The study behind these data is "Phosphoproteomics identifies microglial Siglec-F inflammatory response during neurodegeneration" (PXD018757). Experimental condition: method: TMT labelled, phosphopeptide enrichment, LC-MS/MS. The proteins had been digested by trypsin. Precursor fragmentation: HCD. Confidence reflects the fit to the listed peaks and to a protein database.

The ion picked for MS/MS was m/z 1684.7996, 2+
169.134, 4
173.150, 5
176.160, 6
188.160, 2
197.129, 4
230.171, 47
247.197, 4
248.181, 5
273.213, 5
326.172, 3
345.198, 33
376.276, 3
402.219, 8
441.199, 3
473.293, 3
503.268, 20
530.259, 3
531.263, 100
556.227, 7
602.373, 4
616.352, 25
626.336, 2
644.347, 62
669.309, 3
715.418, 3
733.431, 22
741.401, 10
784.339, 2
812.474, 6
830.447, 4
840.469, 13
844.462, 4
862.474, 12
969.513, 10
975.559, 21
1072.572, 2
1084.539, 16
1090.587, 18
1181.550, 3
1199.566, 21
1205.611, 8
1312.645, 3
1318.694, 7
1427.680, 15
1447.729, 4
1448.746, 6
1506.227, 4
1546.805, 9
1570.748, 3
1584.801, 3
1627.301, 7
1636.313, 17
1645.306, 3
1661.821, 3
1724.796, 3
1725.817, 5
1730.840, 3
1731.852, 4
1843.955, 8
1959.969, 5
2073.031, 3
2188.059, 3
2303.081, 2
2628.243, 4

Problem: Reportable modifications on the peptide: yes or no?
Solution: Yes, a TMT 6/10/11-plex tag on the N-terminus, phosphorylation on S13 and a TMT 6/10/11-plex tag on K22.

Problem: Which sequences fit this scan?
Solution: [TMT6plex]-DGELPVEDDIDLS[Phospho]DVELDDLEK[TMT6plex]DEL [99%]

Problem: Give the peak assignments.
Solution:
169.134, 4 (int(PV-CO))
173.150, 5 (none)
176.160, 6 (none)
188.160, 2 (none)
197.129, 4 (int(PV))
230.171, 47 (cleaved tag)
247.197, 4 (none)
248.181, 5 (none)
273.213, 5 (none)
326.172, 3 (int(PVE))
345.198, 33 (b_1)
376.276, 3 (none)
402.219, 8 (b_2)
441.199, 3 (int(PVED))
473.293, 3 (int(K[TMT6plex]D))
503.268, 20 (a_3)
530.259, 3 (none)
531.263, 100 (b_3)
556.227, 7 (int(PVEDD))
602.373, 4 (none)
616.352, 25 (a_4)
626.336, 2 (b_4-H2O)
644.347, 62 (b_4)
669.309, 3 (int(PVEDDI))
715.418, 3 (y_4-H2O)
733.431, 22 (y_4)
741.401, 10 (b_5)
784.339, 2 (none)
812.474, 6 (a_6)
830.447, 4 (none)
840.469, 13 (b_6)
844.462, 4 (y_5-H2O)
862.474, 12 (y_5)
969.513, 10 (b_7)
975.559, 21 (y_6)
1072.572, 2 (y_7-H2O)
1084.539, 16 (b_8)
1090.587, 18 (y_7)
1181.550, 3 (b_9-H2O)
1199.566, 21 (b_9)
1205.611, 8 (y_8)
1312.645, 3 (b_10)
1318.694, 7 (y_9)
1427.680, 15 (b_11)
1447.729, 4 (y_10)
1448.746, 6 (none)
1506.227, 4 (none)
1546.805, 9 (y_11)
1570.748, 3 (none)
1584.801, 3 (none)
1627.301, 7 (none)
1636.313, 17 (none)
1645.306, 3 (none)
1661.821, 3 (none)
1724.796, 3 (b_14-H3PO4)
1725.817, 5 (none)
1730.840, 3 (none)
1731.852, 4 (none)
1843.955, 8 (y_14-H3PO4)
1959.969, 5 (none)
2073.031, 3 (none)
2188.059, 3 (none)
2303.081, 2 (none)
2628.243, 4 (none)

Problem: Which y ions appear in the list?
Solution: y4, y5, y6, y7, y8, y9, y10 and y11.

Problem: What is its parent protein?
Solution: Protein disulfide-isomerase A6 (Pdia6, Q922R8), residues 416 to 440.